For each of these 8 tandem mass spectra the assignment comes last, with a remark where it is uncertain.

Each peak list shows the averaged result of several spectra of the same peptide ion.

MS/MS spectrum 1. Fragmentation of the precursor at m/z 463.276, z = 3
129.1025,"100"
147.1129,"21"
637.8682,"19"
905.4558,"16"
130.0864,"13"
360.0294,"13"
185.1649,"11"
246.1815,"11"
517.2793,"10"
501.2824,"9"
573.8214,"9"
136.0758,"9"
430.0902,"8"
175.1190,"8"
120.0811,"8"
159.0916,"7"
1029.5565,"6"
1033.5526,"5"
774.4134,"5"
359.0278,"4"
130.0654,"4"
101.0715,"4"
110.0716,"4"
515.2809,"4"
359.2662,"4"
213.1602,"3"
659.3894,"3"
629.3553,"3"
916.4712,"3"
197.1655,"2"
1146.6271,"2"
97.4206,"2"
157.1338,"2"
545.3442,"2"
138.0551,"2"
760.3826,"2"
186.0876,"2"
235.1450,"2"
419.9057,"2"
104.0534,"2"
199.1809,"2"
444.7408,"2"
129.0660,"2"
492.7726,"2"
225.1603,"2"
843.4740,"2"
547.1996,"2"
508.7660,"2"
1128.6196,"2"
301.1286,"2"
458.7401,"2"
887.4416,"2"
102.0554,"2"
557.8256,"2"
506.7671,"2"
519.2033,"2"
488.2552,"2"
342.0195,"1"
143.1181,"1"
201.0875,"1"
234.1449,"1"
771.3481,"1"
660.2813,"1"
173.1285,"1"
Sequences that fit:
1. IKLKMDNWIVK	99%
Molecular formula: C65H110N16O15S
Bonds covered: 10 of 10
Protein match: Outer-membrane lipoprotein LolB (lolB, P61320)
Assignments:
129.1025,"100" [y1-H2O]
147.1129,"21" [y1]
637.8682,"19" [y10++]
905.4558,"16" [y7]
130.0864,"13" [y1-NH3]
360.0294,"13" [?]
185.1649,"11" [?]
246.1815,"11" [y2]
517.2793,"10" [y8++]
501.2824,"9" [?]
573.8214,"9" [y9++]
136.0758,"9" [?]
430.0902,"8" [?]
175.1190,"8" [?]
120.0811,"8" [?]
159.0916,"7" [imm W]
1029.5565,"6" [b8]
1033.5526,"5" [y8]
774.4134,"5" [y6]
359.0278,"4" [?]
130.0654,"4" [?]
101.0715,"4" [?]
110.0716,"4" [?]
515.2809,"4" [b8++]
359.2662,"4" [y3]
213.1602,"3" [?]
659.3894,"3" [y5]
629.3553,"3" [y10-NH3++]
916.4712,"3" [?]
197.1655,"2" [?]
1146.6271,"2" [y9]
97.4206,"2" [?]
157.1338,"2" [?]
545.3442,"2" [y4]
138.0551,"2" [?]
760.3826,"2" [?]
186.0876,"2" [?]
235.1450,"2" [?]
419.9057,"2" [?]
104.0534,"2" [imm M]
199.1809,"2" [?]
444.7408,"2" [?]
129.0660,"2" [?]
492.7726,"2" [?]
225.1603,"2" [b2-NH3]
843.4740,"2" [b7]
547.1996,"2" [internal-MDNW]
508.7660,"2" [y8-NH3++]
1128.6196,"2" [y9-H2O]
301.1286,"2" [?]
458.7401,"2" [?]
887.4416,"2" [y7-H2O]
102.0554,"2" [?]
557.8256,"2" [?]
506.7671,"2" [b8-NH3++]
519.2033,"2" [?]
488.2552,"2" [internal-LKMD]
342.0195,"1" [?]
143.1181,"1" [?]
201.0875,"1" [?]
234.1449,"1" [?]
771.3481,"1" [?]
660.2813,"1" [?]
173.1285,"1" [?]

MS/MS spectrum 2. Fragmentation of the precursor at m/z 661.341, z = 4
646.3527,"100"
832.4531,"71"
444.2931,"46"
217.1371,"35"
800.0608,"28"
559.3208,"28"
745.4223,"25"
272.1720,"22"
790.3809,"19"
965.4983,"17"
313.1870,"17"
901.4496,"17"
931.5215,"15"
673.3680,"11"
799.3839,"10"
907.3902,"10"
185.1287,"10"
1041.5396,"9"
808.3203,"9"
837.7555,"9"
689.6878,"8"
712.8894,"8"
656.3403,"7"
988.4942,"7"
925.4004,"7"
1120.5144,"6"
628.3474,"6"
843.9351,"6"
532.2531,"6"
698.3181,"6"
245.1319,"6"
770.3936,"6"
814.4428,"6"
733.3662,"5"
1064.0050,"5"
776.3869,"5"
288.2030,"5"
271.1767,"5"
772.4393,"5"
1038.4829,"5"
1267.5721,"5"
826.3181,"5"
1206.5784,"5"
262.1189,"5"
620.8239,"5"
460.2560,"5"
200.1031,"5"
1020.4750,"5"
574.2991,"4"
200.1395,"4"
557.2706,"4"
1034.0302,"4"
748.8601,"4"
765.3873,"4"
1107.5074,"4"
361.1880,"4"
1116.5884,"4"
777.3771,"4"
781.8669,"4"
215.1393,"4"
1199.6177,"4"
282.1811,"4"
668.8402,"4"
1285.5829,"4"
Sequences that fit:
1. IAQFNVVSEAHN[+0.9840]EGTIVSVSDGVIR	99%
Molecular formula: C114H184N32O40
Bonds covered: 13 of 24
Protein match: ATP synthase subunit alpha (atpA, P0ABB0)
Assignments:
646.3527,"100" [y6]
832.4531,"71" [y8]
444.2931,"46" [y4]
217.1371,"35" [?]
800.0608,"28" [?]
559.3208,"28" [y5]
745.4223,"25" [y7]
272.1720,"22" [?]
790.3809,"19" [?]
965.4983,"17" [?]
313.1870,"17" [b3]
901.4496,"17" [?]
931.5215,"15" [y9]
673.3680,"11" [b6]
799.3839,"10" [?]
907.3902,"10" [?]
185.1287,"10" [b2]
1041.5396,"9" [b10-H2O]
808.3203,"9" [?]
837.7555,"9" [?]
689.6878,"8" [?]
712.8894,"8" [?]
656.3403,"7" [?]
988.4942,"7" [?]
925.4004,"7" [?]
1120.5144,"6" [?]
628.3474,"6" [y6-H2O]
843.9351,"6" [?]
532.2531,"6" [?]
698.3181,"6" [?]
245.1319,"6" [?]
770.3936,"6" [?]
814.4428,"6" [y8-H2O]
733.3662,"5" [?]
1064.0050,"5" [?]
776.3869,"5" [?]
288.2030,"5" [y2]
271.1767,"5" [y2-NH3]
772.4393,"5" [b7]
1038.4829,"5" [?]
1267.5721,"5" [?]
826.3181,"5" [?]
1206.5784,"5" [?]
262.1189,"5" [internal-FN]
620.8239,"5" [?]
460.2560,"5" [b4]
200.1031,"5" [internal-AQ]
1020.4750,"5" [?]
574.2991,"4" [b5]
200.1395,"4" [?]
557.2706,"4" [b5-NH3]
1034.0302,"4" [?]
748.8601,"4" [?]
765.3873,"4" [?]
1107.5074,"4" [?]
361.1880,"4" [internal-FNV]
1116.5884,"4" [?]
777.3771,"4" [?]
781.8669,"4" [?]
215.1393,"4" [internal-TI]
1199.6177,"4" [?]
282.1811,"4" [?]
668.8402,"4" [?]
1285.5829,"4" [?]

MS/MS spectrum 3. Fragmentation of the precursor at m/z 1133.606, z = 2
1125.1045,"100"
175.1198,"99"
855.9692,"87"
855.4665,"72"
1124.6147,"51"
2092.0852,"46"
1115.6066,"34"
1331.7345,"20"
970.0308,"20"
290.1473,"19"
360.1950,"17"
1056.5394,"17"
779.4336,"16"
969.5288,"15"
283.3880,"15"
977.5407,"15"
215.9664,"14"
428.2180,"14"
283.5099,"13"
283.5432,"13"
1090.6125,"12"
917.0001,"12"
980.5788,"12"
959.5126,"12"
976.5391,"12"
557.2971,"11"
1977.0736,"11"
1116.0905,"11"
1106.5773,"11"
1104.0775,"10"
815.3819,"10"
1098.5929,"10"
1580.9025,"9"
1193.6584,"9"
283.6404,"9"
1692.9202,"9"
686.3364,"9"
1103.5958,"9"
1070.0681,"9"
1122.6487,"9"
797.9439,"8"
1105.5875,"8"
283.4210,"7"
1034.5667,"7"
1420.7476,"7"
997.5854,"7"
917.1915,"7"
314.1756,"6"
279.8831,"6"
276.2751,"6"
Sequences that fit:
1. KAEIDEEQLAAAPVIIREDR	90%
Molecular formula: C97H164N28O34
Bonds covered: 8 of 19
Protein match: Arginine--tRNA ligase (argS, P11875)
Assignments:
1125.1045,"100" [prec-NH3++]
175.1198,"99" [y1]
855.9692,"87" [y15++ iso1]
855.4665,"72" [y15++]
1124.6147,"51" [prec-H2O++]
2092.0852,"46" [b19]
1115.6066,"34" [?]
1331.7345,"20" [?]
970.0308,"20" [y17++ iso1]
290.1473,"19" [y2]
360.1950,"17" [?]
1056.5394,"17" [b9]
779.4336,"16" [?]
969.5288,"15" [y17++]
283.3880,"15" [?]
977.5407,"15" [?]
215.9664,"14" [?]
428.2180,"14" [?]
283.5099,"13" [?]
283.5432,"13" [?]
1090.6125,"12" [?]
917.0001,"12" [?]
980.5788,"12" [?]
959.5126,"12" [?]
976.5391,"12" [?]
557.2971,"11" [b5]
1977.0736,"11" [b18]
1116.0905,"11" [?]
1106.5773,"11" [?]
1104.0775,"10" [?]
815.3819,"10" [b7]
1098.5929,"10" [?]
1580.9025,"9" [y14]
1193.6584,"9" [y11-NH3]
283.6404,"9" [?]
1692.9202,"9" [y15-NH3]
686.3364,"9" [b6]
1103.5958,"9" [?]
1070.0681,"9" [?]
1122.6487,"9" [?]
797.9439,"8" [?]
1105.5875,"8" [?]
283.4210,"7" [?]
1034.5667,"7" [?]
1420.7476,"7" [?]
997.5854,"7" [y8]
917.1915,"7" [?]
314.1756,"6" [internal-AEI]
279.8831,"6" [?]
276.2751,"6" [?]

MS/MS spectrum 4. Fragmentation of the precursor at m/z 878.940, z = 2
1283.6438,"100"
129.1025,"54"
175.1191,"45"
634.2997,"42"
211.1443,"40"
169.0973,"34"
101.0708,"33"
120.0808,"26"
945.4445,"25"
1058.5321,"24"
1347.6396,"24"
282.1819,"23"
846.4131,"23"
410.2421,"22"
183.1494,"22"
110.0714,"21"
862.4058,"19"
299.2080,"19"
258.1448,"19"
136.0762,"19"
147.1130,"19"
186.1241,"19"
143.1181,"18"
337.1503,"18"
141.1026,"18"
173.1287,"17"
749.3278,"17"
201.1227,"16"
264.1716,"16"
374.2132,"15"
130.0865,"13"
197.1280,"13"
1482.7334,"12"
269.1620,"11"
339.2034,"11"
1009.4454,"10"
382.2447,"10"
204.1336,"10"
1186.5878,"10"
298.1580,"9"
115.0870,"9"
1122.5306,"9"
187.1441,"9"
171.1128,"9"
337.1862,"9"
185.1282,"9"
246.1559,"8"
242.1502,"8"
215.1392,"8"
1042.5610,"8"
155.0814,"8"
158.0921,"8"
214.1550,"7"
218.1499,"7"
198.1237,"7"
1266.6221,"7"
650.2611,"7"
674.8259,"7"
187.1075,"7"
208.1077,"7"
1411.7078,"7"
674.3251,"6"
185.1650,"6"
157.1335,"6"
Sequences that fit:
1. IPAQPQLM[+15.9949]LDMEQAR	99%
Molecular formula: C74H125N21O24S2
Bonds covered: 11 of 14
Protein match: Thiosulfate sulfurtransferase YnjE (ynjE, P78067)
Assignments:
1283.6438,"100" [y11-CH4SO]
129.1025,"54" [?]
175.1191,"45" [y1]
634.2997,"42" [y5]
211.1443,"40" [b2]
169.0973,"34" [?]
101.0708,"33" [imm Q]
120.0808,"26" [?]
945.4445,"25" [y8-CH4SO]
1058.5321,"24" [y9-CH4SO]
1347.6396,"24" [y11]
282.1819,"23" [b3]
846.4131,"23" [?]
410.2421,"22" [b4]
183.1494,"22" [a2]
110.0714,"21" [?]
862.4058,"19" [y7]
299.2080,"19" [?]
258.1448,"19" [?]
136.0762,"19" [?]
147.1130,"19" [?]
186.1241,"19" [?]
143.1181,"18" [?]
337.1503,"18" [?]
141.1026,"18" [?]
173.1287,"17" [?]
749.3278,"17" [y6]
201.1227,"16" [?]
264.1716,"16" [b3-H2O]
374.2132,"15" [y3]
130.0865,"13" [?]
197.1280,"13" [?]
1482.7334,"12" [y13-CH4SO]
269.1620,"11" [?]
339.2034,"11" [internal-PQL]
1009.4454,"10" [y8]
382.2447,"10" [a4]
204.1336,"10" [?]
1186.5878,"10" [y10-CH4SO]
298.1580,"9" [?]
115.0870,"9" [?]
1122.5306,"9" [y9]
187.1441,"9" [?]
171.1128,"9" [?]
337.1862,"9" [?]
185.1282,"9" [?]
246.1559,"8" [y2]
242.1502,"8" [?]
215.1392,"8" [?]
1042.5610,"8" [?]
155.0814,"8" [?]
158.0921,"8" [y1-NH3]
214.1550,"7" [?]
218.1499,"7" [?]
198.1237,"7" [?]
1266.6221,"7" [?]
650.2611,"7" [?]
674.8259,"7" [y11++ iso1]
187.1075,"7" [?]
208.1077,"7" [?]
1411.7078,"7" [y12-CH4SO]
674.3251,"6" [y11++]
185.1650,"6" [?]
157.1335,"6" [?]

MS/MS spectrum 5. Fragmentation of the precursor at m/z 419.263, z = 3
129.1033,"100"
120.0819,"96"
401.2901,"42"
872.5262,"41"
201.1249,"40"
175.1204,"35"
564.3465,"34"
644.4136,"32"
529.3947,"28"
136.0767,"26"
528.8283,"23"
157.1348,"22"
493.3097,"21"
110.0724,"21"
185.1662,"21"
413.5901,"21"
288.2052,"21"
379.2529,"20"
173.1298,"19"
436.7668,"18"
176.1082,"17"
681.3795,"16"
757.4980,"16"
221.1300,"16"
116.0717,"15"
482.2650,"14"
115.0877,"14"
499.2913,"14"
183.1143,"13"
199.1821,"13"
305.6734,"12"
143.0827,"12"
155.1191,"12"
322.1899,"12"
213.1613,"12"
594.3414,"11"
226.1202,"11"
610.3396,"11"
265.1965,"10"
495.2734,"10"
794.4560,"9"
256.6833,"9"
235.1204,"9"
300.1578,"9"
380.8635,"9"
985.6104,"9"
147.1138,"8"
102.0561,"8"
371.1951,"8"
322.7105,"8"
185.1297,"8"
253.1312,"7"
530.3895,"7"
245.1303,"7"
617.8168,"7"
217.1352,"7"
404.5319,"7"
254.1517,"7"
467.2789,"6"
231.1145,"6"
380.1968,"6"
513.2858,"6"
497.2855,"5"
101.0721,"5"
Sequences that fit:
1. KAAIDLDKLLR	99%
Molecular formula: C56H102N16O16
Bonds covered: 10 of 10
Assignments:
129.1033,"100" [?]
120.0819,"96" [?]
401.2901,"42" [y3]
872.5262,"41" [y7]
201.1249,"40" [?]
175.1204,"35" [y1]
564.3465,"34" [y10++]
644.4136,"32" [y5]
529.3947,"28" [?]
136.0767,"26" [?]
528.8283,"23" [y9++]
157.1348,"22" [?]
493.3097,"21" [y8++]
110.0724,"21" [?]
185.1662,"21" [?]
413.5901,"21" [prec-NH3+++]
288.2052,"21" [y2]
379.2529,"20" [y6++]
173.1298,"19" [?]
436.7668,"18" [y7++]
176.1082,"17" [?]
681.3795,"16" [?]
757.4980,"16" [y6]
221.1300,"16" [?]
116.0717,"15" [?]
482.2650,"14" [b5-NH3]
115.0877,"14" [?]
499.2913,"14" [b5]
183.1143,"13" [b2-NH3]
199.1821,"13" [?]
305.6734,"12" [?]
143.0827,"12" [?]
155.1191,"12" [?]
322.1899,"12" [?]
213.1613,"12" [?]
594.3414,"11" [?]
226.1202,"11" [?]
610.3396,"11" [?]
265.1965,"10" [y4++]
495.2734,"10" [?]
794.4560,"9" [?]
256.6833,"9" [y4-NH3++]
235.1204,"9" [?]
300.1578,"9" [internal-AID]
380.8635,"9" [?]
985.6104,"9" [y8]
147.1138,"8" [?]
102.0561,"8" [?]
371.1951,"8" [internal-AAID]
322.7105,"8" [y5++]
185.1297,"8" [?]
253.1312,"7" [?]
530.3895,"7" [?]
245.1303,"7" [?]
617.8168,"7" [?]
217.1352,"7" [?]
404.5319,"7" [?]
254.1517,"7" [b3-NH3]
467.2789,"6" [?]
231.1145,"6" [?]
380.1968,"6" [?]
513.2858,"6" [?]
497.2855,"5" [?]
101.0721,"5" [?]

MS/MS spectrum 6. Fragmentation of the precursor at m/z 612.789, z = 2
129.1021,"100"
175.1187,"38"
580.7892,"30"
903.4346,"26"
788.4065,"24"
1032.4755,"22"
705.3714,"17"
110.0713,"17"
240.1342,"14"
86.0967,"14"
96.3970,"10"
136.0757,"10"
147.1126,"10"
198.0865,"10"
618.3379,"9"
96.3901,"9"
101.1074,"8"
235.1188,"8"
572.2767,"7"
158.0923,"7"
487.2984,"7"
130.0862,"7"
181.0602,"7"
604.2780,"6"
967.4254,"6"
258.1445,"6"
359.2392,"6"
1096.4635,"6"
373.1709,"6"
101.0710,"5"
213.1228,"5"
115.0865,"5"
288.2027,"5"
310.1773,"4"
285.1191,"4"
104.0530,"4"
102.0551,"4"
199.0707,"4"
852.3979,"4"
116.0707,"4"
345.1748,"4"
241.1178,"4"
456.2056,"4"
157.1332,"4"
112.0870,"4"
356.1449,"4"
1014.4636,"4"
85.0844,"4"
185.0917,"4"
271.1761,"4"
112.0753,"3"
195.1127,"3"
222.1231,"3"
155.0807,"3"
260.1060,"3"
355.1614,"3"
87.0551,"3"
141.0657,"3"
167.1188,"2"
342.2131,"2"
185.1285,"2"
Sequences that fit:
1. KEDM[+15.9949]SMQAIR	99%
Molecular formula: C48H85N15O18S2
Bonds covered: 8 of 9
Protein match: Membrane-bound lytic murein transglycosylase A (mltA, P0A935)
Assignments:
129.1021,"100" [?]
175.1187,"38" [y1]
580.7892,"30" [prec-CH4SO++]
903.4346,"26" [y8-CH4SO]
788.4065,"24" [y7-CH4SO]
1032.4755,"22" [y9-CH4SO]
705.3714,"17" [y6]
110.0713,"17" [?]
240.1342,"14" [b2-H2O]
86.0967,"14" [imm L/I]
96.3970,"10" [?]
136.0757,"10" [?]
147.1126,"10" [?]
198.0865,"10" [?]
618.3379,"9" [y5]
96.3901,"9" [?]
101.1074,"8" [a1]
235.1188,"8" [?]
572.2767,"7" [?]
158.0923,"7" [y1-NH3]
487.2984,"7" [y4]
130.0862,"7" [?]
181.0602,"7" [?]
604.2780,"6" [prec-NH3++]
967.4254,"6" [y8]
258.1445,"6" [b2]
359.2392,"6" [y3]
1096.4635,"6" [?]
373.1709,"6" [b3]
101.0710,"5" [imm Q]
213.1228,"5" [?]
115.0865,"5" [?]
288.2027,"5" [y2]
310.1773,"4" [?]
285.1191,"4" [?]
104.0530,"4" [imm M]
102.0551,"4" [imm E]
199.0707,"4" [?]
852.3979,"4" [y7]
116.0707,"4" [?]
345.1748,"4" [a3]
241.1178,"4" [b2-NH3]
456.2056,"4" [b4-CH4SO]
157.1332,"4" [?]
112.0870,"4" [imm R-NH3]
356.1449,"4" [b3-NH3]
1014.4636,"4" [?]
85.0844,"4" [?]
185.0917,"4" [?]
271.1761,"4" [y2-NH3]
112.0753,"3" [?]
195.1127,"3" [?]
222.1231,"3" [?]
155.0807,"3" [?]
260.1060,"3" [?]
355.1614,"3" [b3-H2O]
87.0551,"3" [?]
141.0657,"3" [?]
167.1188,"2" [?]
342.2131,"2" [y3-NH3]
185.1285,"2" [?]

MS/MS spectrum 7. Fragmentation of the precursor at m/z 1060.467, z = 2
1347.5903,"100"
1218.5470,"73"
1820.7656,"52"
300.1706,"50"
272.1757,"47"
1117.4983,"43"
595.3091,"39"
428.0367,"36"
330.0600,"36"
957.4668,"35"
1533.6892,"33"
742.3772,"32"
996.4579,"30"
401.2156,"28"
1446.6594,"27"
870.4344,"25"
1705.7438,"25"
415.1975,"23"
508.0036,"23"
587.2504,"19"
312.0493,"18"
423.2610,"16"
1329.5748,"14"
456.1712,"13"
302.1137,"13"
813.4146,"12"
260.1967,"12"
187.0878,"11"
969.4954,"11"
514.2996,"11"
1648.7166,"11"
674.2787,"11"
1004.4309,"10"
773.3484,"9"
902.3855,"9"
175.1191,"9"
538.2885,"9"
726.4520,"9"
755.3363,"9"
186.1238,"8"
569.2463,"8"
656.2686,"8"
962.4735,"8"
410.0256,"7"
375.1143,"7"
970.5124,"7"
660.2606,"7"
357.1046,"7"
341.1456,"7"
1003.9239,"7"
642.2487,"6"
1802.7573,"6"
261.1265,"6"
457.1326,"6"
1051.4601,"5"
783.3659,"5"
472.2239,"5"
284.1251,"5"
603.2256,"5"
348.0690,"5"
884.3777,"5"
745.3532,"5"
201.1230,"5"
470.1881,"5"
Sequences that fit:
1. IWDGDSVETC[+57.0215]SGAFGDYLK	99%
Molecular formula: C93H134N22O33S
Bonds covered: 17 of 18
Protein match: Beta-1,6-galactofuranosyltransferase WbbI (wbbI, P37749)
Assignments:
1347.5903,"100" [y12]
1218.5470,"73" [y11]
1820.7656,"52" [y17]
300.1706,"50" [b2]
272.1757,"47" [a2]
1117.4983,"43" [y10]
595.3091,"39" [y5]
428.0367,"36" [?]
330.0600,"36" [?]
957.4668,"35" [y9]
1533.6892,"33" [y14]
742.3772,"32" [y6]
996.4579,"30" [?]
401.2156,"28" [?]
1446.6594,"27" [y13]
870.4344,"25" [y8]
1705.7438,"25" [y16]
415.1975,"23" [b3]
508.0036,"23" [?]
587.2504,"19" [b5]
312.0493,"18" [?]
423.2610,"16" [y3]
1329.5748,"14" [y12-H2O]
456.1712,"13" [?]
302.1137,"13" [internal-WD]
813.4146,"12" [y7]
260.1967,"12" [y2]
187.0878,"11" [?]
969.4954,"11" [?]
514.2996,"11" [?]
1648.7166,"11" [y15]
674.2787,"11" [b6]
1004.4309,"10" [y18++ iso1]
773.3484,"9" [b7]
902.3855,"9" [b8]
175.1191,"9" [?]
538.2885,"9" [y4]
726.4520,"9" [?]
755.3363,"9" [b7-H2O]
186.1238,"8" [?]
569.2463,"8" [?]
656.2686,"8" [b6-H2O]
962.4735,"8" [?]
410.0256,"7" [?]
375.1143,"7" [internal-DGDS]
970.5124,"7" [?]
660.2606,"7" [?]
357.1046,"7" [?]
341.1456,"7" [?]
1003.9239,"7" [y18++]
642.2487,"6" [?]
1802.7573,"6" [y17-H2O]
261.1265,"6" [?]
457.1326,"6" [?]
1051.4601,"5" [prec-H2O++]
783.3659,"5" [?]
472.2239,"5" [b4]
284.1251,"5" [?]
603.2256,"5" [?]
348.0690,"5" [?]
884.3777,"5" [b8-H2O]
745.3532,"5" [a7]
201.1230,"5" [?]
470.1881,"5" [?]

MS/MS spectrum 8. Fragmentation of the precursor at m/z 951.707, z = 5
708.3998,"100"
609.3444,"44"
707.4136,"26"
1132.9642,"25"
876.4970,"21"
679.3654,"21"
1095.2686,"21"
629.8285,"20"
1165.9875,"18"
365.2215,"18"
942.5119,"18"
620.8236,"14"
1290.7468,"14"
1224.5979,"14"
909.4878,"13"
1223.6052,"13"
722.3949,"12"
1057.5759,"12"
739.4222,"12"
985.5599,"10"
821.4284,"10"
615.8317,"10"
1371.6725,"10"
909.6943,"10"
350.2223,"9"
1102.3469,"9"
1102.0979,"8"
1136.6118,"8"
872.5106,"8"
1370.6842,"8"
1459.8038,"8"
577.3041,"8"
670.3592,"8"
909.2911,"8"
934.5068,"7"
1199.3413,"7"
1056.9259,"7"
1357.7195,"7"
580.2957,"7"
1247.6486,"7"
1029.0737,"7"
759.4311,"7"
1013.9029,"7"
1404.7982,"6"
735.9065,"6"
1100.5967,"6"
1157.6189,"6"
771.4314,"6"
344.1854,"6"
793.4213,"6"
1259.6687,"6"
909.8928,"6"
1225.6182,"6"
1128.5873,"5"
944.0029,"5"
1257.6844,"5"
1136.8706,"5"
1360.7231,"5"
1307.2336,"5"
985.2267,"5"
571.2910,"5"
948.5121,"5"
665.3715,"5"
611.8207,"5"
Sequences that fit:
1. IVHGGEKYTSSVVIDESVIQ[+0.9840]GIKDAASFAPLHNPAHLIGIEEALK	70%
2. IVHGGEKYTSSVVIDESVIQGIKDAASFAPLHN[+0.9840]PAHLIGIEEALK	15%
These differ only in where the modification sits.
Protein match: Acetate kinase (ackA, P0A6A3)
Assignments under the best match:
708.3998,"100" [?]
609.3444,"44" [?]
707.4136,"26" [?]
1132.9642,"25" [?]
876.4970,"21" [y16++]
679.3654,"21" [b13++]
1095.2686,"21" [?]
629.8285,"20" [b12++]
1165.9875,"18" [?]
365.2215,"18" [?]
942.5119,"18" [?]
620.8236,"14" [b12-H2O++]
1290.7468,"14" [y12]
1224.5979,"14" [?]
909.4878,"13" [y43^5 iso1]
1223.6052,"13" [?]
722.3949,"12" [?]
1057.5759,"12" [?]
739.4222,"12" [?]
985.5599,"10" [y18++]
821.4284,"10" [?]
615.8317,"10" [?]
1371.6725,"10" [?]
909.6943,"10" [y43^5 iso2]
350.2223,"9" [b3]
1102.3469,"9" [?]
1102.0979,"8" [?]
1136.6118,"8" [?]
872.5106,"8" [y8]
1370.6842,"8" [?]
1459.8038,"8" [?]
577.3041,"8" [?]
670.3592,"8" [b13-H2O++]
909.2911,"8" [y43^5]
934.5068,"7" [?]
1199.3413,"7" [y34+++]
1056.9259,"7" [?]
1357.7195,"7" [b13]
580.2957,"7" [b11++]
1247.6486,"7" [?]
1029.0737,"7" [y19++]
759.4311,"7" [y7]
1013.9029,"7" [?]
1404.7982,"6" [y13]
735.9065,"6" [b14++]
1100.5967,"6" [?]
1157.6189,"6" [y22++]
771.4314,"6" [y14++]
344.1854,"6" [?]
793.4213,"6" [b15++]
1259.6687,"6" [?]
909.8928,"6" [y43^5 iso3]
1225.6182,"6" [?]
1128.5873,"5" [?]
944.0029,"5" [?]
1257.6844,"5" [?]
1136.8706,"5" [?]
1360.7231,"5" [?]
1307.2336,"5" [?]
985.2267,"5" [y28+++]
571.2910,"5" [?]
948.5121,"5" [?]
665.3715,"5" [?]
611.8207,"5" [?]

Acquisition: This sample is of Escherichia coli origin. Precursor fragmentation: HCD.